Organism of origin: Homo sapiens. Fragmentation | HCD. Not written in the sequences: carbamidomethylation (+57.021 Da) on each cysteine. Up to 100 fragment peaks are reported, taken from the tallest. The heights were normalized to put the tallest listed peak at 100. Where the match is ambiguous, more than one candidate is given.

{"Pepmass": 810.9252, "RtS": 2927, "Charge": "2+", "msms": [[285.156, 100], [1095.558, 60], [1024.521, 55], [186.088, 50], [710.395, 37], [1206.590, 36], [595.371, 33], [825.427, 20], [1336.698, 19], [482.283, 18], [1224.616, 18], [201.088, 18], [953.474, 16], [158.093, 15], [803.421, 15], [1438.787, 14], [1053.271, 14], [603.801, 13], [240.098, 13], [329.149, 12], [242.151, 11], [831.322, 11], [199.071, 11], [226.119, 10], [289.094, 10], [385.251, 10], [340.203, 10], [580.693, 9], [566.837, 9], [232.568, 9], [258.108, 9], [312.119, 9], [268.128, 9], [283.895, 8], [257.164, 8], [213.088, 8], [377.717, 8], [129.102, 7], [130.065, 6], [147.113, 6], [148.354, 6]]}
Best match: NAVLQAAQDDLGHLR [confident]
Molecular formula: C68H113N23O23
Theoretical neutral mass: 1619.8380 Da
Backbone bonds with an ion: 9 of 14
From protein: Rab GTPase-binding effector protein 1 (RABEP1, Q15276)
Observed mass: 1619.836 Da
Order not fixed by the main ion series: N1-A2, L4-Q5, G12-R15
Explained peaks:
158.093,a2
186.088,b2
242.151,int(LQ)
257.164,a3
268.128,b3-NH3
285.156,b3
482.283,y4
595.371,y5
603.801,y11-NH3++
710.395,y6
825.427,y7
953.474,y8
1024.521,y9
1095.558,y10
1206.590,y11-NH3
1336.698,y12